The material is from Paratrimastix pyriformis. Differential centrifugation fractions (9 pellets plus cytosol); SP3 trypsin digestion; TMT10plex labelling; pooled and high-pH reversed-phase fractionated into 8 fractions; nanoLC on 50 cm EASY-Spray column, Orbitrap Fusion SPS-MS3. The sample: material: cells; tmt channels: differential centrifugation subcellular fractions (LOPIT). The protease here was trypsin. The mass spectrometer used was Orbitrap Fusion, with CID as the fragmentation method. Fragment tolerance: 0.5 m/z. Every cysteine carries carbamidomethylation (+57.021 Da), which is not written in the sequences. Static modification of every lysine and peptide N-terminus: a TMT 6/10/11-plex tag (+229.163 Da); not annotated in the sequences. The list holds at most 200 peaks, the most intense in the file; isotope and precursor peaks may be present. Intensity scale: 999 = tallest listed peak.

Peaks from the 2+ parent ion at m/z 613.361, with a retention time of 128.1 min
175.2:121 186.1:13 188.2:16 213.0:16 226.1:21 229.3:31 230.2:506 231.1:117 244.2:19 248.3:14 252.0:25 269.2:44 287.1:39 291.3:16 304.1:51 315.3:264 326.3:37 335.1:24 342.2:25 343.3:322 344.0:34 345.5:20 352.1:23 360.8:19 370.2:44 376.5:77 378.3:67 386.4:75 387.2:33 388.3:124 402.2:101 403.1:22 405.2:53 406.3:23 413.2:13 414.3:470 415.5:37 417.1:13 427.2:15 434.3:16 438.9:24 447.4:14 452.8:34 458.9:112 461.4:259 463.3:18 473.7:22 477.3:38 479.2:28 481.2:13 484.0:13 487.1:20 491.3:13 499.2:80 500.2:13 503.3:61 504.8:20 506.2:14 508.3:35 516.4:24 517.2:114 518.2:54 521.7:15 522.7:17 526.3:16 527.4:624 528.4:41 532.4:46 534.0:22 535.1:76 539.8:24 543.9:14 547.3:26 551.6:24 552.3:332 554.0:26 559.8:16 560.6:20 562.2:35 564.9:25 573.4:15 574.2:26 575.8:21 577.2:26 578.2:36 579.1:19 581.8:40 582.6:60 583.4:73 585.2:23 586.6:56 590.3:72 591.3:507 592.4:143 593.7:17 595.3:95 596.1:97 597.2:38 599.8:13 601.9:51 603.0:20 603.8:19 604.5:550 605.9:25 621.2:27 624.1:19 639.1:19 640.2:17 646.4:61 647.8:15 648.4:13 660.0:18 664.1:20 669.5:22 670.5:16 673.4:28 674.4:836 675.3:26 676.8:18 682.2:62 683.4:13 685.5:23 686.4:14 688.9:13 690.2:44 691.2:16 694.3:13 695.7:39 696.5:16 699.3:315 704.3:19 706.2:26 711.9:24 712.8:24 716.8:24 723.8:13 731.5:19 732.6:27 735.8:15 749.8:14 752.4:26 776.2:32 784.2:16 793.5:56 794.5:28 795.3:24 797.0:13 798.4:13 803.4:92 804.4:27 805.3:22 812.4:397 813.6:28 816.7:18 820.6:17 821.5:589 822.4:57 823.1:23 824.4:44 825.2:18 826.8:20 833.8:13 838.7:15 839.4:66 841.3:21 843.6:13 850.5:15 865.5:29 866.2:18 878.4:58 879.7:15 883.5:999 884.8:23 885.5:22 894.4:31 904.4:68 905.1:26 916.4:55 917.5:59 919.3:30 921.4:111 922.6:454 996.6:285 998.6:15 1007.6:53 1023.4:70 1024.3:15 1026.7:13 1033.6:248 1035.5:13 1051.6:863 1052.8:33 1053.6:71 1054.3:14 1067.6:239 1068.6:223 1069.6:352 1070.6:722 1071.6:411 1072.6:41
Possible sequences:
  LALFFTER | confident, 99%
Elemental formula: C56[13C]4H93N12[15N]O14; Theoretical neutral mass: 1224.7069 Da; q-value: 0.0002; Protein match: CCR4-NOT transcription complex subunit 1 (PAPYR_2662, A0ABQ8UNT2); Location: 1819-1826; Taxon: Paratrimastix pyriformis
Labelled peaks: 175.2 (y1), 304.1 (y2), 315.3 (a1), 343.3 (b1), 386.4 (a2), 405.2 (y3), 414.3 (b2), 415.5 (b2 isotope), 527.4 (b3), 528.4 (b3 isotope), 552.3 (y4), 604.5 (precursor-H2O++), 674.4 (b4), 675.3 (b4 isotope), 699.3 (y5), 812.4 (y6), 821.5 (b5), 822.4 (b5 isotope), 865.5 (y7-H2O), 883.5 (y7), 922.6 (b6), 1033.6 (b7-H2O), 1051.6 (b7), 1052.8 (b7 isotope)